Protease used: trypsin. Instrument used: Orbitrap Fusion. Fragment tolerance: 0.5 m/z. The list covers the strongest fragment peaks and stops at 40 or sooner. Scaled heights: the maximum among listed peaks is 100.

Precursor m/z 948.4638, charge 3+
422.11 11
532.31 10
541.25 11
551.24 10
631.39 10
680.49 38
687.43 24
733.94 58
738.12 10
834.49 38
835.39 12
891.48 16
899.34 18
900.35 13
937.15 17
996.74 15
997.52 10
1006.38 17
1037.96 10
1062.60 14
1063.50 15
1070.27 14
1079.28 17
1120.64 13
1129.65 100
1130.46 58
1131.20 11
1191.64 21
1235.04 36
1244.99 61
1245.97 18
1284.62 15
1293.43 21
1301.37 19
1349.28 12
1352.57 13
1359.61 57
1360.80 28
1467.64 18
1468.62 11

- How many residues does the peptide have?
  It contains 25 residues.

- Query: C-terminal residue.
  K (lysine).

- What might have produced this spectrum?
  QNITEPSGHYLEDPAEDLFEQAVLK
How sure: very high, 99%

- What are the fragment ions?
  y20++ at 1129.65, y22++ at 1244.99, b13-H2O++ at 733.94, y12 at 1359.61, y12++ at 680.49, y7 at 834.49, y12 isotope at 1360.80, y6 at 687.43, y10 at 1191.64, y23++ at 1301.37, b13-NH3 at 1467.64, b19++ at 1079.28, b16++ at 891.48, y9 at 1062.60, y20-H2O++ at 1120.64, y7 isotope at 835.39, b24++ or y24-H2O++ at 1349.28, y5-NH3 at 541.25, b13-NH3 isotope at 1468.62, y13++ at 738.12, y18++ at 1037.96

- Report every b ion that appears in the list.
  b16 and b19.

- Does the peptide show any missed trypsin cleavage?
  It has none.

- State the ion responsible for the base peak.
  At m/z 1129.65: y20++, corresponding to the last 20 residues (PSGHYLEDPAEDLFEQAVLK), charge 2+.

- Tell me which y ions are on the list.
  y6, y7, y9, y10, y12, y13, y18, y20, y22 and y23.